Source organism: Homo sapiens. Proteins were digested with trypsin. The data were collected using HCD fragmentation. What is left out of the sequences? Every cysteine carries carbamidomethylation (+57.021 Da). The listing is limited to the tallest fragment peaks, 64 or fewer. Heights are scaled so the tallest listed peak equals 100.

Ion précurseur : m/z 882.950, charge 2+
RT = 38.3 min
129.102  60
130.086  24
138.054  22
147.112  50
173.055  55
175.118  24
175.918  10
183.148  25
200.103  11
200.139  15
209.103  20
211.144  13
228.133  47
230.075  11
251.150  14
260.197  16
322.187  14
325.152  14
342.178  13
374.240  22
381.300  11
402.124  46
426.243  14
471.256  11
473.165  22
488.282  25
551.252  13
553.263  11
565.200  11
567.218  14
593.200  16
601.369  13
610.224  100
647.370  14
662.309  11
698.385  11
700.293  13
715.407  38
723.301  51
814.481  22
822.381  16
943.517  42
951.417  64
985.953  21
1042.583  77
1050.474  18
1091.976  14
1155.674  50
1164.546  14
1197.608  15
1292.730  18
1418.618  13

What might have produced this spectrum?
{"(carb)-ENDAHLVEVNLNNIK": "99%"}

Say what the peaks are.
mz,ion
129.102,y1-H2O
130.086,y1-NH3
147.112,y1
173.055,b1
200.139,internal NL-CO
209.103,internal AH
228.133,internal NL
251.150,internal HL
260.197,y2
322.187,internal AHL
342.178,internal NLN
374.240,y3
402.124,b3
471.256,y4-NH3
473.165,b4
488.282,y4
593.200,b5-NH3
601.369,y5
610.224,b5
698.385,y6-NH3
715.407,y6
723.301,b6
814.481,y7
822.381,b7
943.517,y8
951.417,b8
1042.583,y9
1050.474,b9
1155.674,y10
1164.546,b10
1292.730,y11